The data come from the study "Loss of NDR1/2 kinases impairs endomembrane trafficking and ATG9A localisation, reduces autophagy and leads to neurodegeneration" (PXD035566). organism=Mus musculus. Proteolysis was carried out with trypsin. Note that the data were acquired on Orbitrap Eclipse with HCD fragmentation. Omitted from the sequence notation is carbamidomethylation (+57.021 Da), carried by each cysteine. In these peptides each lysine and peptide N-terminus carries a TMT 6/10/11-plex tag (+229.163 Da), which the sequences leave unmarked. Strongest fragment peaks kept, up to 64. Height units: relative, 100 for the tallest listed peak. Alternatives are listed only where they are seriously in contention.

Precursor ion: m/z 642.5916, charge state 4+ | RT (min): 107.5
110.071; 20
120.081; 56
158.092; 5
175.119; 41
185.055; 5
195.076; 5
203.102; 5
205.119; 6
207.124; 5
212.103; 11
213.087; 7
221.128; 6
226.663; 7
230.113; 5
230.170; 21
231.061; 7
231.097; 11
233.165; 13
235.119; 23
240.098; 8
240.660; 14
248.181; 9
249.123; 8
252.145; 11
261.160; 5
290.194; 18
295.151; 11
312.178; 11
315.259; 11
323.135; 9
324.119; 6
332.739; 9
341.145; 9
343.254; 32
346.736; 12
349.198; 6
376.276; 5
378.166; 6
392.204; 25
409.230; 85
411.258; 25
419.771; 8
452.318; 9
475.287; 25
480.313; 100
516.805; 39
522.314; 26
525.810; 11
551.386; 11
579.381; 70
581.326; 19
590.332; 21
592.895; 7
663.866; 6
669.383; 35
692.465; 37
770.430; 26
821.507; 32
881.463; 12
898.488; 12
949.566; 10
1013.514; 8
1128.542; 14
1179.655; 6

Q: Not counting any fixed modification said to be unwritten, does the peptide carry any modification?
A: The answer is no.

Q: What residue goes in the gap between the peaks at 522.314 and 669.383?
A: Taking the difference yields 147.069, in agreement with phenylalanine (F), residue mass 147.068.

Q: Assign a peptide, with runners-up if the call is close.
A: IHVIEQTEFIDDQTFLPHR (near certain, 99%)

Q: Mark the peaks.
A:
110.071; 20 imm. H
120.081; 56 imm. F
158.092; 5 y1-17
175.119; 41 y1
185.055; 5 none
195.076; 5 none
203.102; 5 int. TE-28
205.119; 6 y3(2+)
207.124; 5 int. PH-28
212.103; 11 int. QT-18
213.087; 7 int. TE-18
221.128; 6 int. TF-28
226.663; 7 none
230.113; 5 int. QT
230.170; 21 cleaved tag
231.061; 7 int. DD
231.097; 11 int. TE
233.165; 13 int. FI-28
235.119; 23 int. PH
240.098; 8 none
240.660; 14 b2(2+)
248.181; 9 none
249.123; 8 int. TF
252.145; 11 none
261.160; 5 int. FI
290.194; 18 b3(2+)
295.151; 11 y2-17
312.178; 11 y2
315.259; 11 a1
323.135; 9 none
324.119; 6 none
332.739; 9 none
341.145; 9 none
343.254; 32 b1
346.736; 12 b4(2+)
349.198; 6 none
376.276; 5 none
378.166; 6 int. TEF
392.204; 25 y3-17
409.230; 85 y3
411.258; 25 b5(2+)
419.771; 8 none
452.318; 9 a2
475.287; 25 b6(2+)
480.313; 100 b2
516.805; 39 b7-18(2+)
522.314; 26 y4
525.810; 11 b7(2+)
551.386; 11 a3
579.381; 70 b3
581.326; 19 b8-18(2+)
590.332; 21 b8(2+)
592.895; 7 none
663.866; 6 b9(2+)
669.383; 35 y5
692.465; 37 b4
770.430; 26 y6
821.507; 32 b5
881.463; 12 y7-17
898.488; 12 y7
949.566; 10 b6
1013.514; 8 y8
1128.542; 14 y9
1179.655; 6 b8